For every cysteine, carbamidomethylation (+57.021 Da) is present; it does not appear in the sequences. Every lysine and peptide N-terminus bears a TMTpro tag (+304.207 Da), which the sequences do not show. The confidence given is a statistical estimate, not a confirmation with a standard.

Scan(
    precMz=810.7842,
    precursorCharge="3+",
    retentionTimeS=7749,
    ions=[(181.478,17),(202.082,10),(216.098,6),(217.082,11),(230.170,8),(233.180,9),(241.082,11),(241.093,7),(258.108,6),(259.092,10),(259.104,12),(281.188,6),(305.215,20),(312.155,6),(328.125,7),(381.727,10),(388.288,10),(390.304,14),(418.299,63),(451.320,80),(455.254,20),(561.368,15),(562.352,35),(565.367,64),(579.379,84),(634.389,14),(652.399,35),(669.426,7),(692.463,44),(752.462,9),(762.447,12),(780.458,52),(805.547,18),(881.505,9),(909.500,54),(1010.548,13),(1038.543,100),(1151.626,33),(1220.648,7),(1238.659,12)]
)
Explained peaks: 451.320 y_1; 579.379 y_2; 692.463 y_3; 805.547 y_4; 418.299 b_1; 565.367 b_2; 652.399 b_3; 780.458 b_4; 909.500 b_5; 1038.543 b_6; 1151.626 b_7; 1238.659 b_8; 561.368 y_2-H2O; 562.352 y_2-NH3; 634.389 b_3-H2O; 762.447 b_4-H2O; 1220.648 b_8-H2O; 390.304 a_1; 752.462 a_4; 881.505 a_5; 1010.548 a_6; 202.082 internal NS; 216.098 internal SQ; 217.082 internal SE; 241.082 internal EE-H2O; 241.093 internal SGN-H2O; 258.108 internal QE; 259.092 internal EE; 259.104 internal SGN; 305.215 intact tag
Assignment: LFSQEELSGNSELIQK
P(correct): 99%
Modifications: only the fixed ones
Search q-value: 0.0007
Observed mass: 2429.331 Da

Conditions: Organisms in this study: Homo sapiens and Mus musculus. Sample details: run type: fraction series; material: hippocampus; tmt channels: wild type and Crbn knockout mice (4 each); fraction: 10. Protease used: trypsin. Instrument used: Orbitrap Eclipse. Fragmentation used: HCD.